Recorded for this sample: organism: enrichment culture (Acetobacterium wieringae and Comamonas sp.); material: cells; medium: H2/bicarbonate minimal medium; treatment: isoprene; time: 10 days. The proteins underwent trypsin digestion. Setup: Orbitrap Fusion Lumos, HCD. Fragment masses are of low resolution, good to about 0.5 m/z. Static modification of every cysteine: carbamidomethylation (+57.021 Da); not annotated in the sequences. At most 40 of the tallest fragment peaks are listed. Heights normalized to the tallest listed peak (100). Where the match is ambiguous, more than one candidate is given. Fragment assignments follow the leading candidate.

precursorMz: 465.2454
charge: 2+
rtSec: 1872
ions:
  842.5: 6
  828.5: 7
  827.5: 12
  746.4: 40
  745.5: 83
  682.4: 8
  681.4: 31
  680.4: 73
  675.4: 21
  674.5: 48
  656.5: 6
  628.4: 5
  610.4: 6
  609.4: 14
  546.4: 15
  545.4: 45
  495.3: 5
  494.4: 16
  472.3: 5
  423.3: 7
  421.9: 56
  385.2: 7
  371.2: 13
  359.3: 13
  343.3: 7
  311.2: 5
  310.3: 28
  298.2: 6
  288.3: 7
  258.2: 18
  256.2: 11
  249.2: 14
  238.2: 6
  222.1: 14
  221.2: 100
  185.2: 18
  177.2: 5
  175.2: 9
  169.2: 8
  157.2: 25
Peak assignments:
745.5 y_6
421.9 y_7²⁺
674.5 y_5
545.4 y_4
746.4 y_6 13C
157.2 a_2 or y_1-H2O
675.4 y_5 13C
185.2 b_2
546.4 y_4 13C
359.3 y_3
256.2 b_3
175.2 y_1
385.2 b_4
288.3 y_2
656.5 y_5-H2O
842.5 y_7
238.2 b_3-H2O
Call: SPAEWALR
Probability: 99%
Formula: C42H64N12O12; Error: -0.4 ppm; Matched intensity: 50%; Backbone bonds with an ion: 7 of 7; Precursor neutral mass: 928.476 Da; Order not fixed by the main ion series: none